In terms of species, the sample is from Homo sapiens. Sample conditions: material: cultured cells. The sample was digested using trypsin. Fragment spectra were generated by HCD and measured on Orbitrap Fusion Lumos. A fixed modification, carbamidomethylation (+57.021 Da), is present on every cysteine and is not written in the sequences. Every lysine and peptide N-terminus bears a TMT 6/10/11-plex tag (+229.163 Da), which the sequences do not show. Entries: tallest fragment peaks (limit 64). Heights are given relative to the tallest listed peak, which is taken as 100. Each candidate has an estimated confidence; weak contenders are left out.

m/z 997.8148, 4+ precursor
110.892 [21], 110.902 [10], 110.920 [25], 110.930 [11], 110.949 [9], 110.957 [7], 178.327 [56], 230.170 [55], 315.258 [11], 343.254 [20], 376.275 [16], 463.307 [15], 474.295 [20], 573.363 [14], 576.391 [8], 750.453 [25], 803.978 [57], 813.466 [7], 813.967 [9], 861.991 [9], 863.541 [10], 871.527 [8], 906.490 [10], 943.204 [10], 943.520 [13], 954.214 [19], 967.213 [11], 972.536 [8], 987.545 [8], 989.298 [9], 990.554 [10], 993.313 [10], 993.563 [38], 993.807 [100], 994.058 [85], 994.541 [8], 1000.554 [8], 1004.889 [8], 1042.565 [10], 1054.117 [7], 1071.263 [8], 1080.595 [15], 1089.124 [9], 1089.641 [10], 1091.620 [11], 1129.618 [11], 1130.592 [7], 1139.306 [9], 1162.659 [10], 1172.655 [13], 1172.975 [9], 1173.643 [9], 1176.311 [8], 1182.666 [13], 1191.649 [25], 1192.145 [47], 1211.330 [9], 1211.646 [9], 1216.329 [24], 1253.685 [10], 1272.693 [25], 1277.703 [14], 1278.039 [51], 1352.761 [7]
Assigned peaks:
- y(1) +K, 376.28
- y(2) +S, 463.31
- y(3) +L, 576.39
- y(5) +SS, 750.45
- y(6) +L, 863.54
- y(8) +NN, 1091.62
- y(9) +A, 1162.66
- y(11)²⁺ +SK, 803.98
- y(17)²⁺, 1089.12
- y(28)³⁺, 1139.31
- b(1) +I, 343.25
- b(2) +M, 474.30
- b(3) +V, 573.36
- b(6) +ANI, 871.53
- b(8) +EE, 1129.62
- b(12)²⁺, 813.47
- b(14)²⁺ +GE, 906.49
- b(20)²⁺, 1191.65
- b(25)³⁺, 1042.57
- y(19)-NH3²⁺, 1173.64
- b(9)-NH3, 1211.65
- a(1), 315.26
- parent-H2O⁴⁺, 993.31
- parent-NH3⁴⁺, 993.56
- intact tag, 230.17
- b(12)²⁺ M+1, 813.97
- parent-NH3⁴⁺ M+1, 993.81
- parent-NH3⁴⁺ M+2, 994.06
- b(20)²⁺ M+1, 1192.15
Possible peptides:
1) IMVANIEEVLQRGEALSALDSKANNLSSLSK	very strong, 99%
Mods: only the fixed ones; Molecular formula: C164[13C]12H302N43[15N]3O55S; Calculated mass: 3987.2283 Da; Mass error: +0.4 ppm; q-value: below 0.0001; Organism: Homo sapiens; Stretches of unproven order: A4-I6, V9-R12, G13-E14, A15-D20, S21-K22